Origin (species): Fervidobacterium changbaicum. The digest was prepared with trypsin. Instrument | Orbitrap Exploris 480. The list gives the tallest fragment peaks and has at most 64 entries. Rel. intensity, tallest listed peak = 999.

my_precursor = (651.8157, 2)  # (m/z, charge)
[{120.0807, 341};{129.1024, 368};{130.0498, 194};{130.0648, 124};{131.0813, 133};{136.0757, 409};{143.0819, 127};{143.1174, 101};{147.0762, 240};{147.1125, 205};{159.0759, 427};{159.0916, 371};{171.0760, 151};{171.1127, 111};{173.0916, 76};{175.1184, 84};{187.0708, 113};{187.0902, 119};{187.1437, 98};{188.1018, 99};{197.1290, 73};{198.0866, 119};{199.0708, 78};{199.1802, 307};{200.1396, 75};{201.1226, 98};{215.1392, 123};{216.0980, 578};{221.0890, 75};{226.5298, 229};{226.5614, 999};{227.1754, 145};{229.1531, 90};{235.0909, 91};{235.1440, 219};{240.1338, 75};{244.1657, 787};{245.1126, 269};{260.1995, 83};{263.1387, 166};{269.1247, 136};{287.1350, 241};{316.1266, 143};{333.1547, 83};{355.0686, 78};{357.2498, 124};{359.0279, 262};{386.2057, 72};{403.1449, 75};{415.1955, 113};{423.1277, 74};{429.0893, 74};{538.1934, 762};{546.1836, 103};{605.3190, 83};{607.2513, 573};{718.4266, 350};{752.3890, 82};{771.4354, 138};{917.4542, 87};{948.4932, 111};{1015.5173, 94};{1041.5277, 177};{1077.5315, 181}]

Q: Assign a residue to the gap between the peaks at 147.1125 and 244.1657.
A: The spacing comes out at 97.0532. That corresponds to proline (P), residue mass 97.0528.

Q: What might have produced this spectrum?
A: TGEDEWDLLPK 99%

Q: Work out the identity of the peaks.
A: 129.1024 -> y1-H2O+, 131.0813 -> a2+, 147.1125 -> y1+, 159.0759 -> b2+, 159.0916 -> imm(W), 244.1657 -> y2+, 357.2498 -> y3+, 403.1449 -> b4+, 771.4354 -> y6+, 1015.5173 -> y8+

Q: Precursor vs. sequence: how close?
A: Theoretical m/z 651.8142; mass error +2.2 ppm.

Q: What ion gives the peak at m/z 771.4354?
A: At m/z 771.4354 the ion is y6+, which denotes the last 6 residues (WDLLPK), charge 1+.